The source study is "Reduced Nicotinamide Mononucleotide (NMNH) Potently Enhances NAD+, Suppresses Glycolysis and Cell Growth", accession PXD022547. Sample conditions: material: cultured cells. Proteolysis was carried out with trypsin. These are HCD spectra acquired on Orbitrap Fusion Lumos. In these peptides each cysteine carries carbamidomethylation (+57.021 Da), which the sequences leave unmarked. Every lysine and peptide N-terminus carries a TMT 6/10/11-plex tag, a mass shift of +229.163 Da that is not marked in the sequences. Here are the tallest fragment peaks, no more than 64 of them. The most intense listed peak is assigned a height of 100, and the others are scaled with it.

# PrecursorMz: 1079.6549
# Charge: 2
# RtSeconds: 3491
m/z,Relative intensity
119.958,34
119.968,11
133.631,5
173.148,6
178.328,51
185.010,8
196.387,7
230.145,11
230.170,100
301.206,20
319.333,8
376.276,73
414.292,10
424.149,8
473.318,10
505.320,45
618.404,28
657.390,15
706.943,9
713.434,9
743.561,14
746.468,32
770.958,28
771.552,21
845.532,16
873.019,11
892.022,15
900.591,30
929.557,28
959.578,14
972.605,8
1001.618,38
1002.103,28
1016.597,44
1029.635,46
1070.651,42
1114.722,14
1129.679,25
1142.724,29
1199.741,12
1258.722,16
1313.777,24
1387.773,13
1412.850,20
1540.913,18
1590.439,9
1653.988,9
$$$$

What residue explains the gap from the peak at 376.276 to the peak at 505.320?
The gap amounts to 129.044; the matching residue is glutamate (E) at residue mass 129.043.

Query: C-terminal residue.
The residue is lysine (K).

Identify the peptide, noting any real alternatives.
ALKEEIGNVQLEK (99%)

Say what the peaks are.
{"376.276": "y1", "505.320": "y2", "618.404": "y3", "746.468": "y4", "845.532": "y5", "959.578": "y6", "1016.597": "y7", "1129.679": "y8", "1258.722": "y9", "1387.773": "y10", "873.019": "y11++", "929.557": "y12++", "301.206": "b1", "414.292": "b2", "771.552": "b3", "900.591": "b4", "1029.635": "b5", "1142.724": "b6", "1199.741": "b7", "1313.777": "b8", "657.390": "b8++", "1412.850": "b9", "1540.913": "b10", "770.958": "b10++", "1653.988": "b11", "892.022": "b12++", "743.561": "a3", "1114.722": "a6", "1070.651": "precursor-H2O++", "230.170": "intact tag"}